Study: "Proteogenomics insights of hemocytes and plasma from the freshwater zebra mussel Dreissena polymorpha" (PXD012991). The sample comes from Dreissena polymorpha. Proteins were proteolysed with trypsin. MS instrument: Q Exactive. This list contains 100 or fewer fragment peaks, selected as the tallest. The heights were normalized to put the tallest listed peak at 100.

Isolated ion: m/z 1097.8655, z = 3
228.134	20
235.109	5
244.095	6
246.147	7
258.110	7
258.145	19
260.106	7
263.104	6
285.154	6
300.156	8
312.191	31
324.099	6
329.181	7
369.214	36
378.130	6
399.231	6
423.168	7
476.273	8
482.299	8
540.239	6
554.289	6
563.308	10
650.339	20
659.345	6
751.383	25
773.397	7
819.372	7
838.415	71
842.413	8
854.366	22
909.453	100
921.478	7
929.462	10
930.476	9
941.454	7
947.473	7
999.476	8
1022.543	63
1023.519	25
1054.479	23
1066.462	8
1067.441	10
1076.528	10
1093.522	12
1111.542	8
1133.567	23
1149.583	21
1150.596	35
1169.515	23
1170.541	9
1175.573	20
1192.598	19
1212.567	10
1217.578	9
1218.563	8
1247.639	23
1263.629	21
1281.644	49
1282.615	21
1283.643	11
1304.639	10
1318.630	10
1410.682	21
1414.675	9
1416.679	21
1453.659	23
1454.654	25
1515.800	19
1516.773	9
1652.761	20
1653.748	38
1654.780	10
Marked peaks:
476.273	y4
563.308	y5 +S
650.339	y6 +S
751.383	y7 +T
838.415	y8 +S
909.453	y9 +A
1022.543	y10 +I
1150.596	y11 +Q
1281.644	y12 +M
1410.682	y13 +E
1653.748	y15 +DQ
329.181	b5^2
930.476	b7 +LC[Carbamidomethyl]
1093.522	b8 +Y
1192.598	b9 +V
1263.629	b10 +A
941.454	b15^2
258.145	y2-H2O
1133.567	y11-NH3
1076.528	b8-NH3
1175.573	b9-NH3
1218.563	b20-H2O^2
235.109	DF-CO internal
244.095	DQ internal
258.110	QE internal
260.106	MQ internal
263.104	DF internal
300.156	ALD internal
324.099	C[Carbamidomethyl]Y internal
378.130	DFD internal
423.168	C[Carbamidomethyl]YV internal
Likeliest peptide: DIKEK[Carbamyl]LC[Carbamidomethyl]YVALDFDQEMQIASTSSSLEK [60%]; DIK[Carbamyl]EKLC[Carbamidomethyl]YVALDFDQEMQIASTSSSLEK [30%]
The site of the modification is ambiguous.
Protein: Actin (DPMN_090930, A0A9D4KZI6)
Measured neutral mass: 3290.575 Da